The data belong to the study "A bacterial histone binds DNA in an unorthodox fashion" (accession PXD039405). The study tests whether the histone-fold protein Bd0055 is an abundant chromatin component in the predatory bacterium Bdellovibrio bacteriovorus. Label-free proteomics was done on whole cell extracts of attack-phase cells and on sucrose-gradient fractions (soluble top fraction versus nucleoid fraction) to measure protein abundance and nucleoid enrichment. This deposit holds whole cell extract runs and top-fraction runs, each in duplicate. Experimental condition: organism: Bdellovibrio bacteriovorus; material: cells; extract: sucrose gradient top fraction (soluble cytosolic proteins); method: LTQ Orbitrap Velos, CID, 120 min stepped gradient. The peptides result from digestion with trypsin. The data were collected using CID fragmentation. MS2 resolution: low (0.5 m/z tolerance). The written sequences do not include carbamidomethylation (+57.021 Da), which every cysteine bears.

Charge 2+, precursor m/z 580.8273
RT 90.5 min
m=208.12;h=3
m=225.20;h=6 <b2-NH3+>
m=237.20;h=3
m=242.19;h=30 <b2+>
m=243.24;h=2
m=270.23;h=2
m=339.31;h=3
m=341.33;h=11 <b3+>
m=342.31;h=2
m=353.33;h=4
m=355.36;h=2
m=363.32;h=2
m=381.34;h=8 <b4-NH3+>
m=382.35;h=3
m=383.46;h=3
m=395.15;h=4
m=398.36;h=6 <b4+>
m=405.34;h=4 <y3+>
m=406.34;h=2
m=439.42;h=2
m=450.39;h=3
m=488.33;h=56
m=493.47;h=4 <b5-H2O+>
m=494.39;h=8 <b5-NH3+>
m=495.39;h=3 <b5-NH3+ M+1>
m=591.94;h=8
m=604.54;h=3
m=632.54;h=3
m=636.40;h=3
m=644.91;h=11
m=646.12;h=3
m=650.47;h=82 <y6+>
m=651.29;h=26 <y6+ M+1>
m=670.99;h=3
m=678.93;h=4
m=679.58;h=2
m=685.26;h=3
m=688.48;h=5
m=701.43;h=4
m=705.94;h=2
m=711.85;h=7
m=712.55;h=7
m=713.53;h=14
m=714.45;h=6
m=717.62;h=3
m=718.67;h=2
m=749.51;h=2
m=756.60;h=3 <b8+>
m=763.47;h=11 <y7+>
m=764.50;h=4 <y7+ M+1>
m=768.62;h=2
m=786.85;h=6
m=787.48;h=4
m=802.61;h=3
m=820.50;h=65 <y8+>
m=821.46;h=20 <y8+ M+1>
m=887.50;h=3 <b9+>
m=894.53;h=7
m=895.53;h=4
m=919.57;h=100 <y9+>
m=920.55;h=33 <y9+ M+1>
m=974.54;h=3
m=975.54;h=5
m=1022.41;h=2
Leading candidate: IQVGISSAMVR
Certainty: very high
Other possibilities: none
Mods: none
Monoisotopic mass: 1159.6383 Da
Error: +1.5 ppm
Intensity explained: 65%
Backbone bonds with an ion: 6 of 10
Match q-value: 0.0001
Taxon: Bdellovibrio bacteriovorus
Order not shown by the fragments: I1-Q2, S6-A8, V10-R11